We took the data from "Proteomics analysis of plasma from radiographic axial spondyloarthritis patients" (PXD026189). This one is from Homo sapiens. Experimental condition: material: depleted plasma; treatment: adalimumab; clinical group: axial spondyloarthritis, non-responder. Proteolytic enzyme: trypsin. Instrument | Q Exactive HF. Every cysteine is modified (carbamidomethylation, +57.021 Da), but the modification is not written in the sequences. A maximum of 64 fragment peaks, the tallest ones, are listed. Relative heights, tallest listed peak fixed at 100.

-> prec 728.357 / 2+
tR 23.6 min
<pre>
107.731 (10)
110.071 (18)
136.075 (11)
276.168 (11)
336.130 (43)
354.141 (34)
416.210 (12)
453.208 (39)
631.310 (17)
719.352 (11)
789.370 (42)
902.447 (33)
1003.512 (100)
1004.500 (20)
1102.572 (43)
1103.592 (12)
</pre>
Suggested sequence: ESHVTLASPEETR
Reliability: 99%
Calculated monoisotopic mass: 1454.7001 Da
Bond coverage: 6 of 12
Protein: Vasorin (VASN, Q6EMK4)
Organism: Homo sapiens
Interpreted peaks:
<pre>
107.731 (10) "?"
110.071 (18) "imm(H)"
136.075 (11) "?"
276.168 (11) "y_2"
336.130 (43) "b_3-H2O"
354.141 (34) "b_3"
416.210 (12) "?"
453.208 (39) "b_4"
631.310 (17) "y_5"
719.352 (11) "parent-H2O²⁺"
789.370 (42) "y_7"
902.447 (33) "y_8"
1003.512 (100) "y_9"
1004.500 (20) "?"
1102.572 (43) "y_10"
1103.592 (12) "?"
</pre>